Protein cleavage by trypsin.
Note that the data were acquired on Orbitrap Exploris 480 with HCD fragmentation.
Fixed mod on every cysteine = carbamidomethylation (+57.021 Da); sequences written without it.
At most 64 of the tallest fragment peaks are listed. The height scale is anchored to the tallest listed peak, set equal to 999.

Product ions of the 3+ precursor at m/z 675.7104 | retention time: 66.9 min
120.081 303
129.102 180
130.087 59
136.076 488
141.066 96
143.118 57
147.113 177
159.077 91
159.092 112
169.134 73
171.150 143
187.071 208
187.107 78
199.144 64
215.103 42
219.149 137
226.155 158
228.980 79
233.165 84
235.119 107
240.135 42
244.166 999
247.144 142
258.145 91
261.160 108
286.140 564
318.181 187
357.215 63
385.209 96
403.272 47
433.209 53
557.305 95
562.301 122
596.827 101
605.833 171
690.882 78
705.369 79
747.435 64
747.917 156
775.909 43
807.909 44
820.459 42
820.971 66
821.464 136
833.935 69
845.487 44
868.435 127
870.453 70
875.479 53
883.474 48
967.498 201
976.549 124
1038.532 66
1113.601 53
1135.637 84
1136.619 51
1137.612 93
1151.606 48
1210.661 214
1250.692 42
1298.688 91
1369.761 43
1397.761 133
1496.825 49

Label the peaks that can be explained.
y1 = 147.113, y2 = 244.166, y7 = 820.459, y9 = 976.549, y10 = 1113.601, y10^2+ = 557.305, y11 = 1210.661, y11^2+ = 605.833, y13^2+ = 690.882, y14^2+ = 747.435, y15^2+ = 820.971, b2 = 187.071, b3 = 286.140, b4 = 385.209, y1-18 = 129.102, y1-17 = 130.087, y2-18 = 226.155, y11-18^2+ = 596.827, a2 = 159.077, a3 = 258.145, a4 = 357.215, VV-28 internal = 171.150, VS internal = 187.107, VV internal = 199.144, DV internal = 215.103, VF-28 internal = 219.149, FL-28 internal = 233.165, PH internal = 235.119, VF internal = 247.144, FL internal = 261.160, FLG internal = 318.181, Imm-F = 120.081, Imm-Y = 136.076

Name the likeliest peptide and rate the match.
ADVVFLGLPHGVSLNYVPK
Match confidence: 0.99
Alternative assignments: none